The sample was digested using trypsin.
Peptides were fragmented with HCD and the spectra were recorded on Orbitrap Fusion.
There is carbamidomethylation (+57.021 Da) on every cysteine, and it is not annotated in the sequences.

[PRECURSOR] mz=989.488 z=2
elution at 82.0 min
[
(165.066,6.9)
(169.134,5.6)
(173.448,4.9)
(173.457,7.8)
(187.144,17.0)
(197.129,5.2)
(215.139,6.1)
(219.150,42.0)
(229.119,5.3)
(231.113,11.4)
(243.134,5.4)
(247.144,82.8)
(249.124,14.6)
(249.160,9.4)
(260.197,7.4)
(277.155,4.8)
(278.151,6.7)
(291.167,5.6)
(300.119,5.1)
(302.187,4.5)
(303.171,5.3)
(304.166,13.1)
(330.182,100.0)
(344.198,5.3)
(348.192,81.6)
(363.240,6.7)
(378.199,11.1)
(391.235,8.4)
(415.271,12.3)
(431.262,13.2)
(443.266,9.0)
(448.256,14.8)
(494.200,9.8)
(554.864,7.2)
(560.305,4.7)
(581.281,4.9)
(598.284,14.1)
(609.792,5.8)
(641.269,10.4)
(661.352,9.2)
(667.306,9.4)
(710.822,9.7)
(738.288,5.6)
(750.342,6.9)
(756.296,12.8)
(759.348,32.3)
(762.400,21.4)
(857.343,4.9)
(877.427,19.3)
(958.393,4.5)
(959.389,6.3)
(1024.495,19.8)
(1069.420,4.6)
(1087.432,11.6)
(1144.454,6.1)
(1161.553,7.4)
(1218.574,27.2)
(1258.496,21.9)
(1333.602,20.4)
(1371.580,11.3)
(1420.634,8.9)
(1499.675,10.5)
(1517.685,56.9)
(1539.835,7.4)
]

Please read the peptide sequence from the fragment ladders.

From precursor m/z 989.488 and charge 2+, the neutral mass comes to 1976.961 Da.

Start at 19.018 (water plus a proton) and follow the y series from the C-terminus:
y2 260.197: +241.179 = a gap that may be K + L/I (this step gives no order)
y4 431.262: +171.065 = a gap that may be G + N (this step gives no order)
y5 560.305: +129.043 = E
y6 661.352: +101.047 = T
y7 762.400: +101.048 = T
y8 877.427: +115.027 = D
y9 1024.495: +147.068 = F
y10 1161.553: +137.058 = H
y11 1218.574: +57.021 = G
y12 1333.602: +115.028 = a mass that would fit D
y13 1420.634: +87.032 = S
y14 1517.685: +97.051 = P
Whole peptide (MH+) minus the last y ion: 460.28 = a gap of unknown composition

b-ion series, N-terminus onward, starting at 1.007 (a proton):
b2 247.144: +246.137 = a gap that may be F + V (this step gives no order)
b3 348.192: +101.048 = T

Across the two ladders, b 348.192 to the complement of y 1517.685: 113.10 = L/I

These singly charged ions give only part of the sequence: [246.137]TLPS[115.028]GHFDTTE[171.065][241.179]. Any L could be I.

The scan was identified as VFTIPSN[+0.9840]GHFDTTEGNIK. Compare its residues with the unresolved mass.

246.137 = VF (calculated 246.137)
115.028 = N[+0.9840] (calculated 115.027)
171.065 = GN (calculated 171.064)
241.179 = IK (calculated 241.179)
Peptide mass: 1976.948 Da (calculated).

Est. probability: 0.99
Assigned peaks: 330.182 = b3-H2O; 247.144 = b2; 348.192 = b3; 1517.685 = y14; 219.150 = a2; 759.348 = y14++; 1218.574 = y11; 762.400 = y7; 1333.602 = y12; 1024.495 = y9; 877.427 = y8; 187.144 = internal TI-CO; 249.124 = internal FT; 431.262 = y4; 231.113 = internal FT-H2O; 1499.675 = y14-H2O; 641.269 = internal PSN[+0.9840]GHF; 494.200 = internal PSN[+0.9840]GH; 710.822 = y13++; 667.306 = y12++; 661.352 = y6; 443.266 = b4-H2O; 1420.634 = y13; 260.197 = y2; 1161.553 = y10; 750.342 = y14-H2O++; 215.139 = internal TI; 609.792 = y11++; 197.129 = internal TI-H2O; 300.119 = internal PSN[+0.9840]; 581.281 = y10++; 560.305 = y5